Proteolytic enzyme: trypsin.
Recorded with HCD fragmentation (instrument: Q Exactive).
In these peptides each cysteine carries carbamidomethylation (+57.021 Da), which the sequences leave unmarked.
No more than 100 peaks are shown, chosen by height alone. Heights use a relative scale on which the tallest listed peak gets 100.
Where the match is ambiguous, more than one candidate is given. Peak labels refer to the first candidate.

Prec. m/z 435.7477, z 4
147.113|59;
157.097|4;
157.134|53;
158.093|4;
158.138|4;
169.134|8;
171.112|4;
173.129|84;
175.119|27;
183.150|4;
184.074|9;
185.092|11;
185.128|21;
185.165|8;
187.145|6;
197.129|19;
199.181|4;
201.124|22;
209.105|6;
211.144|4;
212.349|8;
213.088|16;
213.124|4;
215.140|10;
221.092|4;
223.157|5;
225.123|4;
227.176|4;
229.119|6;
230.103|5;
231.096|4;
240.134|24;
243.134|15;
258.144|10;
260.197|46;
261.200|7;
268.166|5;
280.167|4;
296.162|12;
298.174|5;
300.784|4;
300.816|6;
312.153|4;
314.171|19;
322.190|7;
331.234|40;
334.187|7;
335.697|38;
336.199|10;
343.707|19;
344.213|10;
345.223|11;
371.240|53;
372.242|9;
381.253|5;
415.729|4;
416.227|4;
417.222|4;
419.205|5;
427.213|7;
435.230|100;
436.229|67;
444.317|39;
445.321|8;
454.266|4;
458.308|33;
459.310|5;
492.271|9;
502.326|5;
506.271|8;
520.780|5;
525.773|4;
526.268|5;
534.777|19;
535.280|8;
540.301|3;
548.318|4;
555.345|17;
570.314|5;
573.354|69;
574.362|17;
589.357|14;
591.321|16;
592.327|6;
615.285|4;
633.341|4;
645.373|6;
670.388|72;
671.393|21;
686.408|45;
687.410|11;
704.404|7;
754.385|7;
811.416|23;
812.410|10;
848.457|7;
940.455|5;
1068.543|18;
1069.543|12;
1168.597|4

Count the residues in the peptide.
16 residues.

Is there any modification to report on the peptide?
No reportable modification.

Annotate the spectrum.
147.113  y1
260.197  y2
331.234  y3
444.317  y4
573.354  y5
258.144  b2
454.266  b4
591.321  b5
296.162  b5 2+
704.404  b6
848.457  b8
506.271  b9 2+
1068.543  b10
534.777  b10 2+
555.345  y5-H2O
240.134  b2-H2O
686.408  b6-H2O
343.707  b6-H2O 2+
415.729  b8-H2O 2+
416.227  b8-NH3 2+
525.773  b10-H2O 2+
526.268  b10-NH3 2+
314.171  ELA internal
334.187  PVH internal
261.200  y2 isotope
344.213  b6-H2O 2+ isotope
445.321  y4 isotope
535.280  b10 2+ isotope
574.362  y5 isotope
592.327  b5 isotope
687.410  b6-H2O isotope
1069.543  b10 isotope

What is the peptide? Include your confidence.
KEPVHLSGYGVELAIK (prob. 99%)

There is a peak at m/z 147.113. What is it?
m/z 147.113 corresponds to y1, i.e. the last residue (K), charge 1+.

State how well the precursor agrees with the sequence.
m/z calculated: 435.7477. Resulting error: 0.0 ppm.

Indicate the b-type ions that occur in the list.
b2, b4, b5, b6, b8, b9 and b10.

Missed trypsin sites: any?
1 missed: after K1.